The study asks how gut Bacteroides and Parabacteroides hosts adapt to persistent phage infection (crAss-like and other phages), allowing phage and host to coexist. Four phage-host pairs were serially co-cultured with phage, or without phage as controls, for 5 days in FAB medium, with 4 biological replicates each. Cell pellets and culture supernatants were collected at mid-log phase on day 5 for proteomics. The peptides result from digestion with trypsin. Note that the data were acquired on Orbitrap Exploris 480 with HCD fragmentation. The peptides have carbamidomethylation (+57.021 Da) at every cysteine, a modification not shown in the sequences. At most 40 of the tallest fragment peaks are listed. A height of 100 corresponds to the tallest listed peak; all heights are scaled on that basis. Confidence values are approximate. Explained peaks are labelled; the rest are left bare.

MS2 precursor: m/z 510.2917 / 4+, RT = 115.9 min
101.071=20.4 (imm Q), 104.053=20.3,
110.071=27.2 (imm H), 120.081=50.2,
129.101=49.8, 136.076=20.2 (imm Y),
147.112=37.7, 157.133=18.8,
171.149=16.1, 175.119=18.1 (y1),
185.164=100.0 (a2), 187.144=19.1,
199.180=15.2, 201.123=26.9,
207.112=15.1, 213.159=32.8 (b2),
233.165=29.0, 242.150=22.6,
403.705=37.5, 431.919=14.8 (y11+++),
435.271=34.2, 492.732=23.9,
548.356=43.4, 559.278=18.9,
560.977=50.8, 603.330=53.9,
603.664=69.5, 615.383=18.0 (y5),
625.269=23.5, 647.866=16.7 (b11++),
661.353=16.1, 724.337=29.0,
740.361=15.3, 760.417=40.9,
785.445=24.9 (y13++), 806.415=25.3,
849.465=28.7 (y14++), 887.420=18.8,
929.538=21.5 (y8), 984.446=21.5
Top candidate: VLQQYINHIGKEVEVLR
Confidence: 0.99
Modified residues: none; Calculated monoisotopic mass: 2037.1371 Da; Cleavages seen: 8 of 16; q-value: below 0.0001; Protein match: Ribosome maturation factor RimP (rimP, A0A3E4IQB2); Location: 81-97; Measured neutral mass: 2037.138 Da
Probably mixed in: HLALLPYVTDMMK/3 at m/z 511.27, with 147.112: y1, 435.271: b4, 548.356: b5, 625.269: y5, 724.337: y6, 984.446: y8